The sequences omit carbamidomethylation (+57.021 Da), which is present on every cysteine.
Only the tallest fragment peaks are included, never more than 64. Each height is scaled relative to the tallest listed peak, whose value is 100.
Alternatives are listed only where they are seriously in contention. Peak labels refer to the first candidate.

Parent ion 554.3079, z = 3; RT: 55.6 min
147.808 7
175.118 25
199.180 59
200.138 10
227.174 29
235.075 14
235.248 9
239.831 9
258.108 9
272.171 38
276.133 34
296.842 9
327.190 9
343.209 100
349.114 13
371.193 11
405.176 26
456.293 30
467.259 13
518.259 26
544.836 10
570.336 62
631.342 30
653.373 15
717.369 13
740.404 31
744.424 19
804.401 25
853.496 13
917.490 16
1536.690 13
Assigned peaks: y1 (175.118) | a2 (199.180) | b2 (227.174) | int SM[Oxidation] (235.075) | int QE (258.108) | y2 (272.171) | int FQ (276.133) | y3 (343.209) | int SM[Oxidation]N (349.114) | int QEL (371.193) | int FQE (405.176) | y4 (456.293) | int LFQE (518.259) | y5 (570.336) | b5 (631.342) | y6-CH4SO (653.373) | y6 (717.369) | y7-CH4SO (740.404) | b6 (744.424) | y7 (804.401) | y8 (917.490)
Putative peptide: LLFQELLSM[Oxidation]NIAPR
Estimated probability: 99%
Mods: oxidation on M9; Elemental formula: C75H125N19O21S; Mass error: +0.0 ppm; Backbone bonds with an ion: 10 of 13; Protein match: DNA-directed RNA polymerase III subunit RPC2 (RET1, P22276); Residues whose order the peaks leave open: F3-E5

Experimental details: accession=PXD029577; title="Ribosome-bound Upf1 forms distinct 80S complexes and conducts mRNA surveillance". Sample from Saccharomyces cerevisiae. Sample details: method: Orbitrap Fusion Lumos, C-terminal FLAG tag dataset. Peptides were generated by digestion with trypsin.